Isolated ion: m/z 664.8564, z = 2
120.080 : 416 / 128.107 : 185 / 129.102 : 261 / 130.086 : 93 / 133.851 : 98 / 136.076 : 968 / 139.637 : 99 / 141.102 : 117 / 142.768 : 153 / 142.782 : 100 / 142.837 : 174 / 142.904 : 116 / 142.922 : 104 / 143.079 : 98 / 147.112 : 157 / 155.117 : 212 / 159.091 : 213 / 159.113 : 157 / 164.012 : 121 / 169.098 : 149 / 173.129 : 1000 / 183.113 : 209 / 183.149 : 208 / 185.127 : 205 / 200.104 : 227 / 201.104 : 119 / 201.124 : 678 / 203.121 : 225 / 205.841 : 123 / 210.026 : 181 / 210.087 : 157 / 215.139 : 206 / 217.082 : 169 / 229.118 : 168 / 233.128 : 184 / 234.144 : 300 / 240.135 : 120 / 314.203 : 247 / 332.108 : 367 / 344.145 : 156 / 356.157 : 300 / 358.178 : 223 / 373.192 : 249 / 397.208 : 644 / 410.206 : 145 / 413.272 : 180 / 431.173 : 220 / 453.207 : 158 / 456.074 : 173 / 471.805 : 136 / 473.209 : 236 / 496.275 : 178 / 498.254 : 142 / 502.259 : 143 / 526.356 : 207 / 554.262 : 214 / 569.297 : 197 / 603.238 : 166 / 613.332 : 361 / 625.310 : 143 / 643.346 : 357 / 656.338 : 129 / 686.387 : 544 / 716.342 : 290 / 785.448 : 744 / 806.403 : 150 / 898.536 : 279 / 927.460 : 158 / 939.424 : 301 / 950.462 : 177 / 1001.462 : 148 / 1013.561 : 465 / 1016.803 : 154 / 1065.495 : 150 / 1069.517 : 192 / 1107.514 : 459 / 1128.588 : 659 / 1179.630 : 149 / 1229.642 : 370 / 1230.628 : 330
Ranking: {"VTDDLVC[+57.0215]LVYK[+4.0251]": "99%"}
Chemical formula: C59H93[2H]4N13O19S | Theoretical neutral mass: 1327.6995 Da | Share of listed intensity explained: 39% | Bonds covered: 9 of 10 | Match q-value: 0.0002 | Source protein: Signal recognition particle 9 kDa protein (SRP9, P49458) | Position in protein: 42-52 | Observed mass: 1327.698 Da
Assigned peaks: [(314.20, "y2"), (413.27, "y3"), (526.36, "y4"), (686.39, "y5"), (785.45, "y6"), (898.54, "y7"), (1013.56, "y8"), (1128.59, "y9"), (1229.64, "y10"), (201.12, "b2"), (431.17, "b4"), (183.11, "b2-18"), (625.31, "b6-18"), (173.13, "a2"), (656.34, "p-17^2+"), (332.11, "int(TDD)"), (344.15, "int(DDL)"), (373.19, "int(LVC[+57.0215])"), (136.08, "imm. Y")]

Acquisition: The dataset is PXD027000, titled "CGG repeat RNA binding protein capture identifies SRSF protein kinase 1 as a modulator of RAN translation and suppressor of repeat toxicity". This sample is of Homo sapiens origin. The sample: strain: HEK293T; material: cells; extract: FLAG pull-down of PP7-tagged RNA. The proteins were cleaved with trypsin. The spectra come from Orbitrap Fusion, and fragmentation was by HCD.